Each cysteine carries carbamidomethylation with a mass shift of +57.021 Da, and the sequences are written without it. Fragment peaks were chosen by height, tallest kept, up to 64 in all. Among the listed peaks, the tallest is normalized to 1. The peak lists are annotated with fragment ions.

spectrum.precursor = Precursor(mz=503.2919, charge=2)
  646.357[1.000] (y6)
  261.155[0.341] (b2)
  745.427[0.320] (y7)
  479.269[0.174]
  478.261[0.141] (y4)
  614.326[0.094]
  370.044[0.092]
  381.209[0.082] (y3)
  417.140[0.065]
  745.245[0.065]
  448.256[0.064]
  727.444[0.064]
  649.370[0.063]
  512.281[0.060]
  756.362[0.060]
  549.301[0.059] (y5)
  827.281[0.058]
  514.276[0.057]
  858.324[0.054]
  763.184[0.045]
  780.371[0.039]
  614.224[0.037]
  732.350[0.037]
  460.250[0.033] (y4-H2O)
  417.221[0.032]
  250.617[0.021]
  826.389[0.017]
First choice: FIVPAPFSK
Confidence: near certain, 99%
PTMs: none
Chemical formula: C51H76N10O11
Calculated mass: 1004.5695 Da
Error: -0.3 ppm
Share of listed intensity explained: 62%
Backbone bonds with an ion: 5 of 8
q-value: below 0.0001
Observed mass: 1004.569 Da
Order not shown by the fragments: F1-I2, F7-K9

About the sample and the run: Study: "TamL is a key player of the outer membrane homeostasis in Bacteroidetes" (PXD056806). Derived from Flavobacterium johnsoniae. Sample conditions: medium: CYE medium. Proteins were proteolysed with trypsin. For these measurements the instrument was timsTOF Pro.